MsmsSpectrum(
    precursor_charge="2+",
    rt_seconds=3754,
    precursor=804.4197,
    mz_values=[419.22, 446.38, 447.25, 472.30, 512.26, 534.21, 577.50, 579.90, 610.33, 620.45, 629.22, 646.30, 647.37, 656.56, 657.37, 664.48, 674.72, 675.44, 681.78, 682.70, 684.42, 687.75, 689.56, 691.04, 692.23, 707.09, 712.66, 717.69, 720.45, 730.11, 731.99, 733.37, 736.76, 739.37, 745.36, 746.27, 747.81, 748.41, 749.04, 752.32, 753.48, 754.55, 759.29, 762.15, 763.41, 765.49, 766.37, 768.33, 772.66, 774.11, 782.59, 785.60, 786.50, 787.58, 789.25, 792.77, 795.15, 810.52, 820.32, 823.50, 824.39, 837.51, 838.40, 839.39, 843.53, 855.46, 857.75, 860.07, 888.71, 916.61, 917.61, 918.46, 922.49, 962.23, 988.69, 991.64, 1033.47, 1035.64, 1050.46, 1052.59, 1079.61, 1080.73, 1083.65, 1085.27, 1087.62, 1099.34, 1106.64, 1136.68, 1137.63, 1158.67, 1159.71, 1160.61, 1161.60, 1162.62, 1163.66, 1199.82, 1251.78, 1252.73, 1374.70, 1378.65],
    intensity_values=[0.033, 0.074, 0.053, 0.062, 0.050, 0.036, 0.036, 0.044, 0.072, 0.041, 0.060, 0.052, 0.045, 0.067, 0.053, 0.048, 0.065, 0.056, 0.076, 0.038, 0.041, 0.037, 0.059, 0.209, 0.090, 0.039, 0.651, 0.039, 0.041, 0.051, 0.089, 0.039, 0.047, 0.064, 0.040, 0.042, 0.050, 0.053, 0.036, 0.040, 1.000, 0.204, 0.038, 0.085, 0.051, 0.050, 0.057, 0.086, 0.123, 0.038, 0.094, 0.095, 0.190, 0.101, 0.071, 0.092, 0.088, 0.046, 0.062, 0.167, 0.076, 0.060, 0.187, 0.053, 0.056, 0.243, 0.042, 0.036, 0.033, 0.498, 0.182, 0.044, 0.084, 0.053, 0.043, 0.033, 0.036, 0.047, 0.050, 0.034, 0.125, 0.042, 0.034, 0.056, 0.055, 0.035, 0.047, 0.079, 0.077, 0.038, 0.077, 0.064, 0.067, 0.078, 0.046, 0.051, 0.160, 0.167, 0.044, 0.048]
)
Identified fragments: y4 = 446.38, y6 +PI = 656.56, y7 +P = 753.48, y8 +Y = 916.61, y9 +Y = 1079.61, y10 +G = 1136.68, y11 +N(+0.98) = 1251.78, y12++ +E = 691.04, b4 = 472.30, b7 +GYY = 855.46, b10 +PPI = 1162.62, b12 +LV = 1374.70, b5-NH3 = 512.26, b7-NH3 = 838.40, y7 M+1 = 754.55, b7-NH3 M+1 = 839.39, y8 M+1 = 917.61, y9 M+1 = 1080.73, b10 M+1 = 1163.66
Leading candidate: LNEN(+0.98)GYYPPILVSK
Probability: 95%
Mods: deamidation on N4 | Calculated mass: 1606.8243 Da | Backbone bonds with an ion: 9 of 13 | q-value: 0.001 | Precursor neutral mass: 1606.825 Da | Order not fixed by the main ion series: L1-N2, P9-I10, L11-V12, S13-K14

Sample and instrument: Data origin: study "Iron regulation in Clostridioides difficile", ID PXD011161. The sample originates from Clostridioides difficile 050-P50-2011. Sample conditions: material: cells (cytoplasmic proteome); genotype: wild type; treatment: high iron; dose: 15 µM iron; time: exponential growth phase; medium: Clostridium difficile minimal medium (CDMM). The enzyme used for digestion was trypsin. The fragmentation method was CID, and the measurements were made on LTQ Orbitrap Elite. The fragment scans are low resolution (about ±0.5 m/z).